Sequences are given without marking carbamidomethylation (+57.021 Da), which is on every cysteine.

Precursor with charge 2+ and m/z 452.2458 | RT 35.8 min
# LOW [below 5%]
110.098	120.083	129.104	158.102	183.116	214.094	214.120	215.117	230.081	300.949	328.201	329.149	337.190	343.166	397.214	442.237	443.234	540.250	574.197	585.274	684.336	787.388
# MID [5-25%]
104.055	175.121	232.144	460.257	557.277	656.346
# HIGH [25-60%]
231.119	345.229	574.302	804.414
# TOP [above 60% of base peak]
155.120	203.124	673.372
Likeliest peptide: VMVNDLGR
Confidence: secure
Elemental formula: C37H66N12O12S
Calculated monoisotopic mass: 902.4644 Da
Explained intensity: 80%
Backbone bonds with an ion: 7 of 7
Residues whose order the peaks leave open: none
Peak labels:
104.06  imm(M)
175.12  y1
203.12  a2
214.12  int VN
215.12  y2-NH3
230.08  int ND
231.12  b2
232.14  y2
328.20  y3-NH3
329.15  int VND
337.19  y6 2+
343.17  int NDL
345.23  y3
442.24  int VNDL
460.26  y4
557.28  y5-NH3
574.30  y5
656.35  y6-NH3
673.37  y6
787.39  y7-NH3
804.41  y7

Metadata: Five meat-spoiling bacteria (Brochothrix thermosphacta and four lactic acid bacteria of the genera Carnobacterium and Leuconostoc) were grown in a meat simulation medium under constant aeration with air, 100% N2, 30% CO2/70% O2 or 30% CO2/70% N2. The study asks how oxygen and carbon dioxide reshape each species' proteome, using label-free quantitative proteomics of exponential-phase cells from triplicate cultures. Sample conditions: material: bacterial cells; medium: meat simulation medium; time: exponential growth phase. The digestion used trypsin. Instrument: Q Exactive HF-X; fragmentation: HCD.